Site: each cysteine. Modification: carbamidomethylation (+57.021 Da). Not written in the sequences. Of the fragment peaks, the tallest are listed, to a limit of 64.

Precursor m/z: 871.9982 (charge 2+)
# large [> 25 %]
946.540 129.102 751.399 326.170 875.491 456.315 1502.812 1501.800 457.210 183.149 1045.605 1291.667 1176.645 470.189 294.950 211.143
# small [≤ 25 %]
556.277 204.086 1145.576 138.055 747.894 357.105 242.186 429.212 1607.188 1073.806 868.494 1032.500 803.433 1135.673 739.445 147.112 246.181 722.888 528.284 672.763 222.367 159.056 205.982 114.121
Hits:
#1 KIPLDMVAGFNTPLVK	confident, 99%
Molecular formula: C81H135N19O21S | Matched intensity: 76% | From protein: BPI fold-containing family B member 1 (BPIFB1, Q8TDL5) | Protein's organism: Homo sapiens | Observed mass: 1741.982 Da | Order taken from the database: K1-I2, P3-L4, G9-T12, P13-L14
Fragment annotation: 129.102 y1-H2O; 147.112 y1; 183.149 internal-IP-CO; 211.143 internal-IP; 242.186 b2; 246.181 y2; 326.170 internal-PLD; 456.315 y4; 457.210 internal-PLDM; 528.284 b10-NH3(2+); 556.277 internal-PLDMV; 751.399 y14(2+); 868.494 b8; 875.491 y8; 946.540 y9; 1045.605 y10; 1176.645 y11; 1291.667 y12; 1501.800 y14; 1502.812 y14 13C

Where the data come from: Sampled organism(s): Homo sapiens. How were the ions fragmented? By HCD.